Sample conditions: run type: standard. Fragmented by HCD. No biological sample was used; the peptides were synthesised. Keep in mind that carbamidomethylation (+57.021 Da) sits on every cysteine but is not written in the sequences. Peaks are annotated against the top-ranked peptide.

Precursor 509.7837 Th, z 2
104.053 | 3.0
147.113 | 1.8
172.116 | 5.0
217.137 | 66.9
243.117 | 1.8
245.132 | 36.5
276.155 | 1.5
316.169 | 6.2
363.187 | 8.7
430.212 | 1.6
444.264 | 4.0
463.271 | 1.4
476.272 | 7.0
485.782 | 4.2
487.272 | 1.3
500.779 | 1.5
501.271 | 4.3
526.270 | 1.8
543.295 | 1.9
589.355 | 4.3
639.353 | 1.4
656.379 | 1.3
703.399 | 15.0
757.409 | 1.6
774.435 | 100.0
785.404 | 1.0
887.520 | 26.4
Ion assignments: 774.435 = y7 | 217.137 = a2 | 245.132 = b2 | 887.520 = y8 | 703.399 = y6 | 363.187 = y3 | 476.272 = y4 | 316.169 = b3 | 589.355 = y5 | 501.271 = precursor-NH3++ | 444.264 = y8++ | 104.053 = imm. M | 543.295 = b5 | 526.270 = b5-NH3 | 147.113 = y1 | 430.212 = b4 | 757.409 = y7-NH3 | 500.779 = precursor-H2O++ | 276.155 = y2 | 639.353 = b6-NH3 | 656.379 = b6
Assignment: MLANLLSEK (confidence 99%)
PTMs: none | Mass error: -0.0 ppm | Backbone bonds with an ion: 8 of 8 | Stretches of unproven order: none